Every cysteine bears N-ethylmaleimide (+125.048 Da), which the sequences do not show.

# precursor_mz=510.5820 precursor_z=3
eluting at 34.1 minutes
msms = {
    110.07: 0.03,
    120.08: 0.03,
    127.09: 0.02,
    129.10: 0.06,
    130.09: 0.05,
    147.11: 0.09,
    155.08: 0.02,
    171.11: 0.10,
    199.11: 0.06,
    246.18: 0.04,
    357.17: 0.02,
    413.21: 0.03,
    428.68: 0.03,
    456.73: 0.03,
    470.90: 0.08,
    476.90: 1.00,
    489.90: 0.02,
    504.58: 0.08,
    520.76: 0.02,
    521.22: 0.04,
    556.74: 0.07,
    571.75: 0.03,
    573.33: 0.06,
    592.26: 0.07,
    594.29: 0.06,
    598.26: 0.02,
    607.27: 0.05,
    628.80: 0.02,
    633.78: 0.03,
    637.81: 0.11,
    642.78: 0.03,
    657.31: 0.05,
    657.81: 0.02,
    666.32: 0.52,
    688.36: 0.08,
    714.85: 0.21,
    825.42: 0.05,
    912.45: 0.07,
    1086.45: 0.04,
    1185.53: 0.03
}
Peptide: TPGSFQSHDGQAAVK
Match confidence: 99%
Modifications: none
Chemical formula: C65H100N20O23
Matched intensity: 88%
Bond coverage: 13 of 14
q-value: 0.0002
Neutral mass: 1528.724 Da
Cleavage: one end was not made by the enzyme
Fragment matches:
147.11  y1
246.18  y2
573.33  y6
688.36  y7
825.42  y8
413.21  y8++
912.45  y9
456.73  y9++
520.76  y10++
594.29  y11++
637.81  y12++
666.32  y13++
714.85  y14++
476.90  y14+++
199.11  b2
571.75  b11++
607.27  b12++
642.78  b13++
129.10  y1-H2O
130.09  y1-NH3
657.31  y13-H2O++
657.81  y13-NH3++
598.26  b12-H2O++
633.78  b13-H2O++
171.11  a2
504.58  prec-H2O+++
127.09  internal-PG-CO
155.08  internal-PG
110.07  Imm-H
120.08  Imm-F

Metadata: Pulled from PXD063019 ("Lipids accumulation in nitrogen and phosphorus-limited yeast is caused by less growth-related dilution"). The study's record names Yarrowia lipolytica and Rhodotorula toruloides. Sample conditions: strain: IFO0880; material: cells; method: label-free data-dependent acquisition, Orbitrap Fusion Lumos. The protease here was trypsin. Fragmentation was carried out by HCD.